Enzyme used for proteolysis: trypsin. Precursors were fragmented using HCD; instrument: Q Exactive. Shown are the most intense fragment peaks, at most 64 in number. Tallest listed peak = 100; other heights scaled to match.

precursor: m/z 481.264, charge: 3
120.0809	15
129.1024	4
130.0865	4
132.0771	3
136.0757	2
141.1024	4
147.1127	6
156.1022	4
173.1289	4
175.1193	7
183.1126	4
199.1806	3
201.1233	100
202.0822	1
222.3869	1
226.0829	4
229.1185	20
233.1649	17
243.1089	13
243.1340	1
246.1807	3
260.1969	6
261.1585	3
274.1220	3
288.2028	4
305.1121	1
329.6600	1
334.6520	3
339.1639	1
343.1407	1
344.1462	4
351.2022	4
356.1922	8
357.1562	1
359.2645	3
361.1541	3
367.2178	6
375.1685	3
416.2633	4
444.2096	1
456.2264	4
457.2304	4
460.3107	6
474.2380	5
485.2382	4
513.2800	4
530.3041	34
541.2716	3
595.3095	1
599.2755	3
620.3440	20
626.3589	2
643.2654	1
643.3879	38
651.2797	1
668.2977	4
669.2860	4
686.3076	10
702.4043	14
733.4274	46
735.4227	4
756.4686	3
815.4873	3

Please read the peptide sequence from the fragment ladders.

The neutral mass of the precursor (m/z 481.264, 3+) is 1440.770 Da.

y series (read from the C-terminus; start 19.018, water plus a proton):
y1 175.1193: +156.1015 = R
y2 288.2028: +113.0835 = L/I
y3 416.2633: +128.0605 = Q
y4 530.3041: +114.0408 = N
y5 643.3879: +113.0838 = L/I
y6 756.4686: +113.0807 = L/I
Intact peptide (MH+) less the final y ion: 685.31 = a stretch of undetermined residues

In the b series, reading runs from the N-terminus and begins at a proton (1.007):
b2 243.1089: +242.1016 = maybe N + Q; order not shown
b3 356.1922: +113.0833 = L/I
b4 485.2382: +129.0460 = E
b5 599.2755: +114.0373 = N
b6 686.3076: +87.0321 = S

What the steps support is (242.1016 Da)LENSLLNQLR; they leave the rest open. Leu and Ile weigh the same, so both are written L.

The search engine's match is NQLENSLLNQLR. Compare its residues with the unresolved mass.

242.1016 Da is NQ, whose residues add up to 242.102.
Total: 1440.768 Da calculated, 1440.770 Da from the precursor.

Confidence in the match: 0.99
Fragment assignments:
175.1193  y1
288.2028  y2
416.2633  y3
530.3041  y4
643.3879  y5
756.4686  y6
243.1089  b2
356.1922  b3
485.2382  b4
599.2755  b5
686.3076  b6
513.2800  y4-NH3
626.3589  y5-NH3
226.0829  b2-NH3
339.1639  b3-NH3
668.2977  b6-H2O
669.2860  b6-NH3
444.2096  LENS internal